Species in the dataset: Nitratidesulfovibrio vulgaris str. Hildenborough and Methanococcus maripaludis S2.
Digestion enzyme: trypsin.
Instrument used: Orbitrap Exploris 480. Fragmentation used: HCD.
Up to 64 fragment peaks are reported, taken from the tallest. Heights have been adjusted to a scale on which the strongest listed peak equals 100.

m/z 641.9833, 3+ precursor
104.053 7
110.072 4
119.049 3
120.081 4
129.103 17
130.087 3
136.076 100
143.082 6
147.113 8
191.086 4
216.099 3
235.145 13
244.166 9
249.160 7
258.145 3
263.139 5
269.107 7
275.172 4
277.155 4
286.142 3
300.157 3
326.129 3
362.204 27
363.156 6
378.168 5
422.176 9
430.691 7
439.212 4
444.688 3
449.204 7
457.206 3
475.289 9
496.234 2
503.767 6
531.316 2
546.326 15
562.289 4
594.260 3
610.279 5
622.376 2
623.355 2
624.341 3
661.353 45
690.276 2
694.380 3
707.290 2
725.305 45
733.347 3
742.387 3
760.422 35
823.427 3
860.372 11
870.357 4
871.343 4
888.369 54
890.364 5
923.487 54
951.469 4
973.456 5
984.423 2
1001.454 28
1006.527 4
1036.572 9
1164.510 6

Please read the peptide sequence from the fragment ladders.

At charge 3+, a precursor m/z of 641.9833 gives a neutral mass of 1922.928 Da.

y ladder, starting at 19.018 for water plus a proton, read from the C-terminus:
y1 147.113: +128.095 = K
y2 275.172: +128.059 = Q
y3 362.204: +87.032 = S
y4 475.289: +113.085 = L/I
y5 546.326: +71.037 = A
y6 661.353: +115.027 = D
y7 760.422: +99.069 = V
y8 923.487: +163.065 = Y
y9 1036.572: +113.085 = L/I
What remains between the final y ion and the whole peptide (MH+)? 887.36 = a gap, not read here

We read the b series from the N-terminus, starting from a proton (1.007):
b2 269.107: +268.100 = a gap consistent with H + M
b3 326.129: +57.022 = G
b4 439.212: +113.083 = L/I
b5 496.234: +57.022 = G
b6 610.279: +114.045 = N
b7 725.305: +115.026 = D
b8 888.369: +163.064 = Y
b9 1001.454: +113.085 = L/I
b10 1164.510: +163.056 = Y

Putting the steps together: [268.100]GLGNDYLYVDALSQK. This is not a full sequence. L = Leu or Ile.

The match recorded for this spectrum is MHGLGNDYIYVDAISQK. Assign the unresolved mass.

- MH: calculated 268.099, observed 268.100
Its calculated mass is 1922.920 Da, and the precursor gives 1922.928.

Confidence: almost certain
Ions assigned: 104.053 imm(M); 110.072 imm(H); 129.103 y1-18; 130.087 y1-17; 136.076 imm(Y); 147.113 y1; 216.099 int(SQ); 235.145 int(YV-28); 249.160 int(YI-28); 258.145 y2-17; 263.139 int(YV); 269.107 b2; 275.172 y2; 277.155 int(YI); 286.142 int(VDA); 300.157 int(DAI); 326.129 b3; 362.204 y3; 363.156 b7^2+; 378.168 int(YVD); 439.212 b4; 444.688 b8^2+; 449.204 int(YVDA); 475.289 y4; 496.234 b5; 546.326 y5; 610.279 b6; 661.353 y6; 707.290 b7-18; 725.305 b7; 760.422 y7; 860.372 a8; 870.357 b8-18; 871.343 b8-17; 888.369 b8; 923.487 y8; 973.456 a9; 984.423 b9-17; 1001.454 b9; 1036.572 y9; 1164.510 b10